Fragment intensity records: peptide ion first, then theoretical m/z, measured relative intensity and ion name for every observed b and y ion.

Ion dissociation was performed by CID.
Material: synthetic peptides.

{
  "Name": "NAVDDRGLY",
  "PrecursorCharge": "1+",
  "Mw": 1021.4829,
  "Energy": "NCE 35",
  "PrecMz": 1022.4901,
  "ions": [[285.156, 1, "b3"], [295.165, 1, "y2"], [352.187, 1, "y3"], [400.183, 1, "b4"], [508.288, 52, "y4"], [515.210, 1, "b5"], [623.315, 100, "y5"], [671.311, 14, "b6"], [728.332, 3, "b7"], [738.342, 8, "y6"], [837.410, 2, "y7"], [841.416, 12, "b8"], [908.447, 4, "y8"]]
}

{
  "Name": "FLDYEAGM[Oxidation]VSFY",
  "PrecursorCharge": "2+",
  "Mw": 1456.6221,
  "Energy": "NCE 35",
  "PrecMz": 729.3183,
  "ions": [[261.160, 3, "b2"], [329.150, 47, "y2"], [376.187, 15, "b3"], [416.182, 43, "y3"], [515.250, 36, "y4"], [539.250, 20, "b4"], [662.285, 19, "y5"], [668.293, 79, "b5"], [719.307, 76, "y6"], [739.330, 26, "b6"], [790.344, 83, "y7"], [796.351, 11, "b7"], [919.387, 32, "y8"], [943.387, 52, "b8"], [1042.455, 100, "b9"], [1082.450, 9, "y9"], [1129.487, 46, "b10"], [1197.477, 4, "y10"], [1276.555, 61, "b11"], [1310.561, 1, "y11"]]
}

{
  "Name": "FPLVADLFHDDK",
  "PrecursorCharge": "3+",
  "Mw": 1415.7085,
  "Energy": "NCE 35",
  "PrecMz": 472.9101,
  "ions": [[147.113, 2, "y1"], [189.087, 1, "y3(2+)"], [245.128, 11, "b2"], [257.616, 3, "y4(2+)"], [262.140, 21, "y2"], [331.151, 3, "y5(2+)"], [358.213, 4, "b3"], [377.167, 4, "y3"], [387.693, 21, "y6(2+)"], [445.206, 3, "y7(2+)"], [457.281, 4, "b4"], [480.725, 12, "y8(2+)"], [514.226, 8, "y4"], [520.782, 2, "b9(2+)"], [528.318, 1, "b5"], [530.259, 27, "y9(2+)"], [578.295, 62, "b10(2+)"], [586.801, 100, "y10(2+)"], [635.327, 71, "y11(2+)"], [635.809, 71, "b11(2+)"], [643.345, 11, "b6"], [661.294, 5, "y5"], [756.429, 4, "b7"], [774.378, 2, "y6"], [889.405, 2, "y7"], [903.497, 1, "b8"], [960.442, 6, "y8"], [1059.510, 1, "y9"]]
}

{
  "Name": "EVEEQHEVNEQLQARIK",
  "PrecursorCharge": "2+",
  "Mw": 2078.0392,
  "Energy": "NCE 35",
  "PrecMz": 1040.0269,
  "ions": [[358.161, 1, "b3"], [416.298, 16, "y3"], [487.203, 23, "b4"], [487.335, 23, "y4"], [493.293, 1, "y8(2+)"], [612.262, 1, "b10(2+)"], [615.262, 39, "b5"], [615.394, 39, "y5"], [664.370, 2, "y11(2+)"], [676.292, 1, "b11(2+)"], [728.478, 43, "y6"], [732.834, 38, "b12(2+)"], [732.900, 38, "y12(2+)"], [752.321, 31, "b6"], [796.863, 42, "b13(2+)"], [796.929, 42, "y13(2+)"], [832.382, 1, "b14(2+)"], [856.536, 53, "y7"], [861.450, 36, "y14(2+)"], [881.364, 45, "b7"], [910.432, 72, "b15(2+)"], [925.971, 48, "y15(2+)"], [975.506, 76, "y16(2+)"], [980.432, 60, "b8"], [985.579, 39, "y8"], [1094.475, 17, "b9"], [1099.622, 100, "y9"], [1198.690, 94, "y10"], [1223.517, 27, "b10"], [1327.733, 88, "y11"], [1351.576, 20, "b11"], [1464.660, 71, "b12"], [1464.792, 71, "y12"], [1592.719, 20, "b13"], [1592.850, 20, "y13"], [1663.756, 10, "b14"], [1721.893, 1, "y14"], [1819.857, 2, "b15"], [1850.936, 1, "y15"]]
}

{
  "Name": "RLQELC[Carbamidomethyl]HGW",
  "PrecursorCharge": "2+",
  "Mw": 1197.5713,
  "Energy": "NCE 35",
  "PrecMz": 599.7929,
  "ions": [[205.097, 7, "y1"], [262.119, 9, "y2"], [264.150, 2, "b4(2+)"], [270.192, 3, "b2"], [280.108, 1, "y4(2+)"], [320.692, 1, "b5(2+)"], [398.251, 4, "b3"], [399.178, 15, "y3"], [400.708, 2, "b6(2+)"], [465.200, 1, "y7(2+)"], [469.237, 44, "b7(2+)"], [497.748, 100, "b8(2+)"], [527.294, 20, "b4"], [559.208, 12, "y4"], [640.378, 21, "b5"], [672.292, 7, "y5"], [800.408, 48, "b6"], [801.335, 18, "y6"], [929.393, 1, "y7"], [937.467, 17, "b7"], [994.489, 2, "b8"], [1042.477, 2, "y8"]]
}

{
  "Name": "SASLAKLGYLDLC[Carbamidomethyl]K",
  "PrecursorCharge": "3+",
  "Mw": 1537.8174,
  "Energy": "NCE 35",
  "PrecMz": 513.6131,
  "ions": [[159.076, 4, "b2"], [246.108, 2, "b3"], [268.131, 1, "y4(2+)"], [279.666, 1, "b6(2+)"], [307.143, 1, "y2"], [324.673, 2, "y5(2+)"], [336.208, 1, "b7(2+)"], [359.193, 2, "b4"], [406.205, 1, "y6(2+)"], [420.228, 3, "y3"], [430.230, 1, "b5"], [434.715, 1, "y7(2+)"], [446.250, 2, "b9(2+)"], [491.257, 1, "y8(2+)"], [502.792, 5, "b10(2+)"], [535.254, 7, "y4"], [555.305, 3, "y9(2+)"], [558.325, 1, "b6"], [560.306, 1, "b11(2+)"], [590.823, 27, "y10(2+)"], [647.365, 14, "y11(2+)"], [648.339, 3, "y5"], [671.409, 1, "b7"], [690.881, 100, "y12(2+)"], [696.863, 1, "b13(2+)"], [726.400, 1, "y13(2+)"], [728.430, 1, "b8"], [811.402, 1, "y6"], [868.423, 1, "y7"], [891.493, 1, "b9"], [981.507, 1, "y8"], [1004.578, 1, "b10"], [1119.604, 1, "b11"]]
}

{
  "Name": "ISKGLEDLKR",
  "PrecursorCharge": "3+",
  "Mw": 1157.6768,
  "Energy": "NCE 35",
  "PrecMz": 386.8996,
  "ions": [[152.111, 1, "y2(2+)"], [165.113, 1, "b3(2+)"], [175.119, 12, "y1"], [201.123, 9, "b2"], [208.653, 65, "y3(2+)"], [250.166, 1, "b5(2+)"], [266.166, 11, "y4(2+)"], [303.214, 14, "y2"], [314.687, 6, "b6(2+)"], [329.218, 1, "b3"], [330.687, 2, "y5(2+)"], [372.200, 7, "b7(2+)"], [415.740, 41, "y7(2+)"], [416.298, 41, "y3"], [428.742, 2, "b8(2+)"], [479.788, 48, "y8(2+)"], [499.324, 2, "b5"], [523.304, 100, "y9(2+)"], [531.325, 6, "y4"], [628.366, 3, "b6"], [660.367, 4, "y5"], [743.393, 18, "b7"], [773.452, 1, "y6"], [830.473, 7, "y7"], [856.477, 1, "b8"]]
}

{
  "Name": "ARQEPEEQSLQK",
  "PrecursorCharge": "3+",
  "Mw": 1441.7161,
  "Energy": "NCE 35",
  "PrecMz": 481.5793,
  "ions": [[138.089, 1, "y2(2+)"], [147.113, 6, "y1"], [178.606, 1, "b3(2+)"], [194.631, 1, "y3(2+)"], [228.146, 7, "b2"], [238.147, 1, "y4(2+)"], [275.171, 9, "y2"], [302.177, 6, "y5(2+)"], [356.175, 100, "b6(2+)"], [356.204, 100, "b3"], [366.698, 14, "y6(2+)"], [388.255, 9, "y3"], [420.696, 79, "b7(2+)"], [431.219, 1, "y7(2+)"], [475.287, 29, "y4"], [484.725, 1, "b8(2+)"], [485.247, 32, "b4"], [528.241, 8, "b9(2+)"], [544.267, 1, "y9(2+)"], [582.299, 3, "b5"], [584.783, 10, "b10(2+)"], [603.346, 45, "y5"], [608.296, 2, "y10(2+)"], [648.813, 67, "b11(2+)"], [686.347, 1, "y11(2+)"], [711.342, 21, "b6"], [732.389, 53, "y6"], [840.385, 4, "b7"], [861.431, 6, "y7"], [958.484, 2, "y8"], [968.443, 1, "b8"], [1055.475, 1, "b9"], [1168.559, 1, "b10"]]
}